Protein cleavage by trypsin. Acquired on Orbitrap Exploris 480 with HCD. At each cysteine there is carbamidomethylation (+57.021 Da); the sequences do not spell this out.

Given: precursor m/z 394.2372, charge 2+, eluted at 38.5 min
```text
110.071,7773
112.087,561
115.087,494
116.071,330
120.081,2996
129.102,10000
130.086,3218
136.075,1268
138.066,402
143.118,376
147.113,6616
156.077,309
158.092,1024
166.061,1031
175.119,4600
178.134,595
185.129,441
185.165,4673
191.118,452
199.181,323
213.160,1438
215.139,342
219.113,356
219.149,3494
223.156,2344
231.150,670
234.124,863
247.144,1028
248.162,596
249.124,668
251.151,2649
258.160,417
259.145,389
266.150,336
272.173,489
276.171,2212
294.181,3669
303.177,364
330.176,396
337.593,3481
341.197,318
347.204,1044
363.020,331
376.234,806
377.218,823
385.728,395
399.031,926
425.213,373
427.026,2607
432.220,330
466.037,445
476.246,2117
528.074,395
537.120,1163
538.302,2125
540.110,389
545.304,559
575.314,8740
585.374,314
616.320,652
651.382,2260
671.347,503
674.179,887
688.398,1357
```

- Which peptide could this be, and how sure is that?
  {"VIVETAR": 0.95}

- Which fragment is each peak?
  Imm-R-17 = 112.087, y(1)-17 = 158.092, y(1) = 175.119, a(2) = 185.165, b(2) = 213.160, y(3)-17 = 330.176, y(3) = 347.204, precursor-17^2+ = 385.728, y(4) = 476.246, y(5) = 575.314, y(6) = 688.398

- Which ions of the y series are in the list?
  y1, y3, y4, y5 and y6.

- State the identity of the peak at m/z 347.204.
  The signal at m/z 347.204 is annotated y(3): the last 3 residues (TAR), charge 1+.

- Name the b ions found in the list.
  b2.